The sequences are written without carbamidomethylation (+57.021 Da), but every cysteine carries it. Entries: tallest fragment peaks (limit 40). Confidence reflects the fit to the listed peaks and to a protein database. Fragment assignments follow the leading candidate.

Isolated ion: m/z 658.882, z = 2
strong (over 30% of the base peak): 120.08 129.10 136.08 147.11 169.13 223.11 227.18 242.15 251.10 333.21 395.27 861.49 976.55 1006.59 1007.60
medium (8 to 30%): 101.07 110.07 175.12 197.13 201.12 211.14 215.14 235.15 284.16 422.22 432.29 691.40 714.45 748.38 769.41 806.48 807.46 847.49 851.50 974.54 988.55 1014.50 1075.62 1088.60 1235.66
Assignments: y1 (175.12); y6 (714.45); y8 (976.55); y9 (1075.62); b3 (242.15); a2 (101.07); F immonium (120.08)
Sequences that fit:
1) AGLVDFAEILLR	very likely
Modifications: none | Intensity explained: 19% | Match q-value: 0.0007 | Protein match: DNA 3'-5' helicase (VC_0190, Q9KVF6) | Protein positions: 184-195 | Precursor neutral mass: 1315.749 Da
Further peaks fit a co-eluting peptide: KDELPSVMGGLGVAVVSTSK, 3+, precursor 658.69. Ions: y1 (147.11); y4 (422.22); y7 (691.40); b7 (769.41); y9 (847.49); b10 (1014.50)

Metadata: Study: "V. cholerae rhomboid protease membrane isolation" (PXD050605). Taxonomy: Vibrio cholerae O1 biovar El Tor str. N16961. The proteins underwent trypsin digestion. The instrument was Orbitrap Fusion Lumos.